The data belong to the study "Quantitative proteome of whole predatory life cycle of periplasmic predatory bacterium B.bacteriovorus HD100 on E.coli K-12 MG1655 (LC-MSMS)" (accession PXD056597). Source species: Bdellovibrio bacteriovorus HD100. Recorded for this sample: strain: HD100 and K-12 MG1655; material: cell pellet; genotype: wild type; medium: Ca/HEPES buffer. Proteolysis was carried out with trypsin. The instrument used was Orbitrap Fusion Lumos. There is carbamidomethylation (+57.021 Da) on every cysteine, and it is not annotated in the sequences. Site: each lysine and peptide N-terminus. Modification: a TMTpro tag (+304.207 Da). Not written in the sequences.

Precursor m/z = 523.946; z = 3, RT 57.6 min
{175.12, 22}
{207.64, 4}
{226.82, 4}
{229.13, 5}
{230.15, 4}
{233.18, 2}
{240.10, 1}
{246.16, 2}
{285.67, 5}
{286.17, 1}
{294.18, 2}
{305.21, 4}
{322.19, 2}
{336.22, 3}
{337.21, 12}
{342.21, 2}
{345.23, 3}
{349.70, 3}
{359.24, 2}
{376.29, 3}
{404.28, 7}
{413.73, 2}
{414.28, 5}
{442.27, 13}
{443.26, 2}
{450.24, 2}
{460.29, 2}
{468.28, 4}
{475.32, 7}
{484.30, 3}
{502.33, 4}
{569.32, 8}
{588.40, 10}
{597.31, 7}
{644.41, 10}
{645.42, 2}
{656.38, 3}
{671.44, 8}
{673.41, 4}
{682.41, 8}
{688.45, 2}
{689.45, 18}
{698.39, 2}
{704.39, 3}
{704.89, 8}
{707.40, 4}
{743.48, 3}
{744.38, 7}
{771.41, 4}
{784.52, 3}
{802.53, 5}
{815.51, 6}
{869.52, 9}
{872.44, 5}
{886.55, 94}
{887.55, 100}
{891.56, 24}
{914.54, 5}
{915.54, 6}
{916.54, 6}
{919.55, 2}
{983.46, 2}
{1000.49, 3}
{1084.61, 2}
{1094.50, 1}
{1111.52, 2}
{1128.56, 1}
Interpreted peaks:
* 175.12 = y1 +R
* 322.19 = y2 +F
* 450.24 = y3 +Q
* 597.31 = y4 +F
* 744.38 = y5 +F
* 872.44 = y6 +Q
* 1000.49 = y7 +Q
* 1128.56 = y8 +Q
* 442.27 = b1 +H
* 285.67 = b2^2 +Q
* 698.39 = b3 +Q
* 349.70 = b3^2
* 413.73 = b4^2 +Q
* 983.46 = y7-17
* 1111.52 = y8-17
* 414.28 = a1
* 305.21 = tag ion
Peptide call: HQQQFFQFR
Estimated confidence: firm
Runners-up: none in contention
Monoisotopic mass: 1568.8173 Da; Matched intensity: 17%; Cleavages seen: 8 of 8; Source protein: Beta-galactosidase (lacZ, P00722); Protein positions: 623-631; Observed mass: 1568.816 Da; Order not fixed by the main ion series: none
Probable co-eluting peptide: VAITIAR/2 at m/z 524.35, with y2 246.16, y3 359.24, y4 460.29, b2 475.32, b3 588.40, y6 644.41, b4 689.45, b5 802.53